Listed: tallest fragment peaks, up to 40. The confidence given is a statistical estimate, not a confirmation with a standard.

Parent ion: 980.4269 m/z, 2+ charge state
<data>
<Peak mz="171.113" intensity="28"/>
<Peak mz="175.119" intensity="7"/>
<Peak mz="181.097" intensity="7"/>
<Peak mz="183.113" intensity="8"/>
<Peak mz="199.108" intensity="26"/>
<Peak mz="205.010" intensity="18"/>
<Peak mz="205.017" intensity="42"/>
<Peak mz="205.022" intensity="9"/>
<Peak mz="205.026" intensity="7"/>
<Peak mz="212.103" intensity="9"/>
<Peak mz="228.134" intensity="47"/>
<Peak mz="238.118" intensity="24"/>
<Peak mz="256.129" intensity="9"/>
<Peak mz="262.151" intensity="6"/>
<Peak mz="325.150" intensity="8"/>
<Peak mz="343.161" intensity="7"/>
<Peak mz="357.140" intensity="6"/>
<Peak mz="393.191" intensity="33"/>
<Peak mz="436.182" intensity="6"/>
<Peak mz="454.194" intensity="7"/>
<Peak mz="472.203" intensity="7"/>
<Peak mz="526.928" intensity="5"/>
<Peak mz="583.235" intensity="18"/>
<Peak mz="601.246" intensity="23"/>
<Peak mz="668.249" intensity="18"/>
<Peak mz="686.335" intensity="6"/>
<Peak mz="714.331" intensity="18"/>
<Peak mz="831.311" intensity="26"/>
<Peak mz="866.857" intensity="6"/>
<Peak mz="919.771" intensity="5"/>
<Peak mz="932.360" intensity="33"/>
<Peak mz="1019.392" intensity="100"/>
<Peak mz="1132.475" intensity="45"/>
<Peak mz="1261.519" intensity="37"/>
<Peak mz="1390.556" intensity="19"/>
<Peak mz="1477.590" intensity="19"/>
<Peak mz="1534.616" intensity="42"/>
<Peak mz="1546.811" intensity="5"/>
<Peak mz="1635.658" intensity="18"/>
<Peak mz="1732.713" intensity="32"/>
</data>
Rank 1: LNPTGSEEISTYC[Carbamidomethyl]DMSR [low]; INPTGSEEISTYC[Carbamidomethyl]DMSR [low]
Leucine and isoleucine cannot be told apart here.
Labelled peaks (best match):
m/z 171.113: int PT-CO
m/z 175.119: y1
m/z 181.097: int PT-H2O
m/z 199.108: int PT
m/z 212.103: int NP
m/z 228.134: b2
m/z 238.118: int PTG-H2O
m/z 256.129: int PTG
m/z 262.151: y2
m/z 343.161: int PTGS
m/z 393.191: y3
m/z 472.203: int PTGSE
m/z 601.246: int PTGSEE
m/z 668.249: y5
m/z 831.311: y6
m/z 866.857: y15++
m/z 932.360: y7
m/z 1019.392: y8
m/z 1132.475: y9
m/z 1261.519: y10
m/z 1390.556: y11
m/z 1477.590: y12
m/z 1534.616: y13
m/z 1635.658: y14
m/z 1732.713: y15

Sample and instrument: The protease here was trypsin. The mass spectrometer was Q Exactive.